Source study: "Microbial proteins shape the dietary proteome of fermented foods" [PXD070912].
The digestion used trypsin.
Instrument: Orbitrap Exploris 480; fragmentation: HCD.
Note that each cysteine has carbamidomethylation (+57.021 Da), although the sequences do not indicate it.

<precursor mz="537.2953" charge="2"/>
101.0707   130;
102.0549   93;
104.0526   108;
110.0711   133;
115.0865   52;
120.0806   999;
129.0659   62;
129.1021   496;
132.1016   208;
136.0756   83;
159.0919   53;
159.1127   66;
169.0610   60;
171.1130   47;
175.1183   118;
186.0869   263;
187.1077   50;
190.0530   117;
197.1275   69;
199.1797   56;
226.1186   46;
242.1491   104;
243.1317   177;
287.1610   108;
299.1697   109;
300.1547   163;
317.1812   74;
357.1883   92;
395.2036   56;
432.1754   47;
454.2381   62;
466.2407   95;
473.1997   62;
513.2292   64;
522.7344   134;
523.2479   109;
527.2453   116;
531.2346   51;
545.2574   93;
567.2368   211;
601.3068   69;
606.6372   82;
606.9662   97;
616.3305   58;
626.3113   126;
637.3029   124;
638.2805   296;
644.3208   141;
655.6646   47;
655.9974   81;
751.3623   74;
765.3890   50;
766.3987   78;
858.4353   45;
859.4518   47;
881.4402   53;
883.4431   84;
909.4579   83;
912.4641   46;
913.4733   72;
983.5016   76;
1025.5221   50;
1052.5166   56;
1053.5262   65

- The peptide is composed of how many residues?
  Residues: 11.

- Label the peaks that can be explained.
  132.10 is y1 | 317.18 is y3 | 187.11 is b2 | 531.23 is b6 | 644.32 is b7 | 242.15 is y2-H2O | 243.13 is y2-NH3 | 299.17 is y3-H2O | 300.15 is y3-NH3 | 226.12 is b3-H2O | 513.23 is b6-H2O | 626.31 is b7-H2O | 159.11 is a2 | 616.33 is a7 | 101.07 is immonium Q

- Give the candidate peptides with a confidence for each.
  1) VSGADTILGQI: 0.99
Probably mixed in: NKNPFLFGSNRFETLFKNQYGR, 5+, precursor 536.28. Ions: 175.12 is y1 | 357.19 is b3 | 395.20 is y3 | 454.24 is b4 | 601.31 is b5 | 637.30 is y5 | 912.46 is y7